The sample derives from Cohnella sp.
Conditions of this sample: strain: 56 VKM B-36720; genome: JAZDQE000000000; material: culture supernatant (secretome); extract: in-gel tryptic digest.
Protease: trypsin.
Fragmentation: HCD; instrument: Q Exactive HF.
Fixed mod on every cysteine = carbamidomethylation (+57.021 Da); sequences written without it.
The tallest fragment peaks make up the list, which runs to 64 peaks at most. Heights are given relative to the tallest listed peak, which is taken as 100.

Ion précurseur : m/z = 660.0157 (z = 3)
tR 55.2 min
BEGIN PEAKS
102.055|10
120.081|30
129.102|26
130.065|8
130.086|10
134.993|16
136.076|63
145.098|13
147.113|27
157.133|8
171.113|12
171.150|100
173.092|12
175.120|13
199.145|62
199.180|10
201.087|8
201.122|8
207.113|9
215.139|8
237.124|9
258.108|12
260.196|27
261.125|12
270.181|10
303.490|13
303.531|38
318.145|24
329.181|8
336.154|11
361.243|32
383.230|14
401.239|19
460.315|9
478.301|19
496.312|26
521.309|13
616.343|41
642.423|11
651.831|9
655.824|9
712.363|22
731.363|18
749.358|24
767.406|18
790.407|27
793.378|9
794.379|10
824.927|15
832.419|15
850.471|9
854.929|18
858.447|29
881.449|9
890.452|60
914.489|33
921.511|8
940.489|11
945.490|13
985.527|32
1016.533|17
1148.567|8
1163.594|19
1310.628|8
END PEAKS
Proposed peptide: VVAEGVLM(ox)FALTDP(ox)AKER
Estimated confidence: favoured, 70%
Precursor neutral mass: 1977.025 Da
Fragment annotation: 102.055 (E immonium), 120.081 (F immonium), 171.150 (a(2)), 175.120 (y(1)), 199.145 (b(2)), 258.108 (int. AEG), 270.181 (b(3)), 329.181 (int. AKE), 616.343 (y(5)), 655.824 (y(11) 2+), 712.363 (y(12) 2+), 731.363 (y(6)), 790.407 (y(14) 2+), 832.419 (y(7)), 854.929 (y(15) 2+), 858.447 (y(16)-CH4SO 2+), 881.449 (y(16)-H2O 2+), 890.452 (y(16) 2+), 945.490 (y(8)), 1016.533 (y(9)), 1163.594 (y(10)), 1310.628 (y(11))